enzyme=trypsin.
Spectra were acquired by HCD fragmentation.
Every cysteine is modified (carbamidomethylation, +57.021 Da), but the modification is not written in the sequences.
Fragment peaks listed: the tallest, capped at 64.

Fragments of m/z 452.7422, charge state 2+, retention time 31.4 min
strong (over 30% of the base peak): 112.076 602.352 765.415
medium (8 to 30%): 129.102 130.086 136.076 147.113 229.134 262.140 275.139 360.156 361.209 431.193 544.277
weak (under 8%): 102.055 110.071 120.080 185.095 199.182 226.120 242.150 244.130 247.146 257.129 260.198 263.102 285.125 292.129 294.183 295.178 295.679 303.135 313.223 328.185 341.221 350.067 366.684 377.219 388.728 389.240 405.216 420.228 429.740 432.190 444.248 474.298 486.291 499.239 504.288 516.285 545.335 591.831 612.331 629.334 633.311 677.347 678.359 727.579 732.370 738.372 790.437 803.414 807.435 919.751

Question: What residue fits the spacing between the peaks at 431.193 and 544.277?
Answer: A gap of 113.084 fits leucine or isoleucine (L/I), residue mass 113.084.

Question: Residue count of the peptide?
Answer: Peptide length = 8 residues.

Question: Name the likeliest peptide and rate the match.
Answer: [Acetyl]-PYGALVDK [0.99]

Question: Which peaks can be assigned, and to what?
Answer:
112.076: a1
765.415: y7
602.352: y6
262.140: y2
147.113: y1
431.193: b4
129.102: y1-H2O
136.076: immonium Y
275.139: a2
229.134: y4-NH3++
361.209: y3
130.086: y1-NH3
544.277: b5
360.156: b3
242.150: int(GAL)
292.129: int(YGA)
474.298: y4
405.216: int(YGAL)
285.125: b2-H2O
244.130: y2-H2O
516.285: a5
545.335: y5
303.135: b2
341.221: int(GALV)
328.185: int(LVD)

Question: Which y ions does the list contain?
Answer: y1, y2, y3, y4, y5, y6 and y7.

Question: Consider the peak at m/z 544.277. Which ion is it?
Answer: At m/z 544.277: b5, corresponding to the first 5 residues (PYGAL), charge 1+.

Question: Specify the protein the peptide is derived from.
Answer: Collagen alpha-1(VI) chain (COL6A1, P12109), residues 54 to 61.

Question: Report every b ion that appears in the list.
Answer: b2, b3, b4 and b5.